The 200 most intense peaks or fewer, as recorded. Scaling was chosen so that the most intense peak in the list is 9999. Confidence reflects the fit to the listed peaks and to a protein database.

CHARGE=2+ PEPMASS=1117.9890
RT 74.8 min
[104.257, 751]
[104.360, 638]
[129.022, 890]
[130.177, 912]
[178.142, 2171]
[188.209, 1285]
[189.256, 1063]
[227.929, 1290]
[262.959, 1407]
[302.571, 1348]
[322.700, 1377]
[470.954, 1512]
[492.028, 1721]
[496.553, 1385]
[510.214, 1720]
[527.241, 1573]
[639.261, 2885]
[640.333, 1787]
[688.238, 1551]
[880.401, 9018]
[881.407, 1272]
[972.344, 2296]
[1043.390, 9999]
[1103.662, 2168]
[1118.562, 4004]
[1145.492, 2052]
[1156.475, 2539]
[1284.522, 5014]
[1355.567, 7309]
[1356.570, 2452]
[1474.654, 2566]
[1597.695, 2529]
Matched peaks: 510.214 b5, 527.241 int PTAEQ, 639.261 b6, 880.401 b8, 881.407 b8 M+1, 972.344 y8, 1043.390 y9, 1156.475 y10, 1284.522 y11, 1355.567 y12, 1356.570 y12 M+1
Assignment: [Gln->pyro-Glu]-QEPTAEQLAQIAAENEEDEH (fairly high, 90%)
PTMs: cyclisation to pyroglutamate on the N-terminus | Theoretical neutral mass: 2233.9611 Da | Precursor error: +1.0 ppm | Explained intensity: 57% | Backbone bonds with an ion: 7 of 19 | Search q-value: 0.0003 | From protein: Rho GDP-dissociation inhibitor 1 (ARHGDIA, P19803) | Organism: Bos taurus | Order not shown by the fragments: Q1-A5, Q7-L8, A13-H20

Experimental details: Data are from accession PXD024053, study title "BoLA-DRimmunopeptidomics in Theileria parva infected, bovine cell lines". Sample origin: Bos taurus. Sample preparation did not include digestion with a protease.